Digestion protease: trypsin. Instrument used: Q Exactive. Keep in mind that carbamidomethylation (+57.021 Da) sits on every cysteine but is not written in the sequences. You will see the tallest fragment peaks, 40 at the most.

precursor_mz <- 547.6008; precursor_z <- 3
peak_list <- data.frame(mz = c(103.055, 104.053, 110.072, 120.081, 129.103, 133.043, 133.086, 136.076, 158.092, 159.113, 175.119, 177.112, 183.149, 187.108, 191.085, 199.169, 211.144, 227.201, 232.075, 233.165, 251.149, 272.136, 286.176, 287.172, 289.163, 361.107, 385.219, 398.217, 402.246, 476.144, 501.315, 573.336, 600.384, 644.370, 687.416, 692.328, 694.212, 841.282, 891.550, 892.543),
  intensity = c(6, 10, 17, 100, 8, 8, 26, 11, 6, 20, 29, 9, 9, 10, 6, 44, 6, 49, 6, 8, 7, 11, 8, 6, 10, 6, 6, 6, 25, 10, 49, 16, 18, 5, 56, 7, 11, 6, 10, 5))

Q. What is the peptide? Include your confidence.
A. MSCAEDFLSVVLNR (99%)

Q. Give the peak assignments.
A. imm(M) = 104.053 | imm(F) = 120.081 | imm(C(cam)) = 133.043 | y1-NH3 = 158.092 | internal-SV-CO = 159.113 | y1 = 175.119 | internal-SV = 187.108 | a2 = 191.085 | internal-CA = 232.075 | y2-NH3 = 272.136 | internal-SVV = 286.176 | y2 = 289.163 | y3-NH3 = 385.219 | y3 = 402.246 | internal-CAED = 476.144 | y4 = 501.315 | y5 = 600.384 | y6 = 687.416 | b6 = 694.212 | b7 = 841.282

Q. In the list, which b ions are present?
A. b6 and b7.

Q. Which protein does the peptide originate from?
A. Albumin (ALB, P49822), residues 470 to 483.

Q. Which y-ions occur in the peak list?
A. y1, y2, y3, y4, y5 and y6.

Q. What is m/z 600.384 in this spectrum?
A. m/z 600.384 is identified as y5, representing the last 5 residues (VVLNR), charge 1+.